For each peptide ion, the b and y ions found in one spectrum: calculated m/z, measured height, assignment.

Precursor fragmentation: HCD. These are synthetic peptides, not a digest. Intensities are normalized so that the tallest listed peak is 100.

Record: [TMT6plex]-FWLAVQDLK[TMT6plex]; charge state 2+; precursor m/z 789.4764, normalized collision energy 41
376.276 | 42 [y1+]
377.239 | 100 [b1+]
489.360 | 77 [y2+]
563.318 | 76 [b2+]
604.387 | 20 [y3+]
676.402 | 58 [b3+]
732.445 | 24 [y4+]
747.439 | 60 [b4+]
831.514 | 19 [y5+]
846.508 | 19 [b5+]
902.551 | 23 [y6+]
974.566 | 6 [b6+]
1015.635 | 11 [y7+]
1089.593 | 17 [b7+]
1201.714 | 7 [y8+]

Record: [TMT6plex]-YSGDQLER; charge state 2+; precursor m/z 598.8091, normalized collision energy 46
175.119 | 99 [y1+]
304.162 | 11 [y2+]
393.234 | 23 [b1+]
417.246 | 7 [y3+]
480.266 | 14 [b2+]
537.287 | 20 [b3+]
545.304 | 46 [y4+]
652.314 | 100 [b4+]
660.331 | 2 [y5+]
717.353 | 5 [y6+]
780.373 | 32 [b5+]
804.385 | 9 [y7+]
893.457 | 2 [b6+]

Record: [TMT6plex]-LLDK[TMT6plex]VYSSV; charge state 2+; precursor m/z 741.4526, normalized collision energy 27
205.118 | 3 [y2+]
292.150 | 2 [y3+]
343.254 | 34 [b1+]
455.214 | 3 [y4+]
456.338 | 18 [b2+]
464.815 | 17 [b4++]
514.349 | 53 [b5++]
571.365 | 77 [b3+]
595.881 | 100 [b6++]
639.397 | 86 [b7++]
682.913 | 64 [b8++]
911.540 | 50 [y6+]
928.623 | 2 [b4+]
1026.567 | 8 [y7+]
1027.692 | 2 [b5+]
1139.651 | 15 [y8+]

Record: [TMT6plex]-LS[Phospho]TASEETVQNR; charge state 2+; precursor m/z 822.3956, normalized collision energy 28
175.119 | 57 [y1+]
289.162 | 15 [y2+]
343.254 | 100 [b1+]
417.220 | 43 [y3+]
510.253 | 71 [b2+]
516.289 | 27 [y4+]
611.300 | 21 [b3+]
617.337 | 92 [y5+]
682.337 | 44 [b4+]
746.379 | 66 [y6+]
875.422 | 27 [y7+]
898.412 | 21 [b6+]
962.454 | 61 [y8+]
1027.455 | 23 [b7+]
1033.491 | 58 [y9+]
1134.539 | 97 [y10+]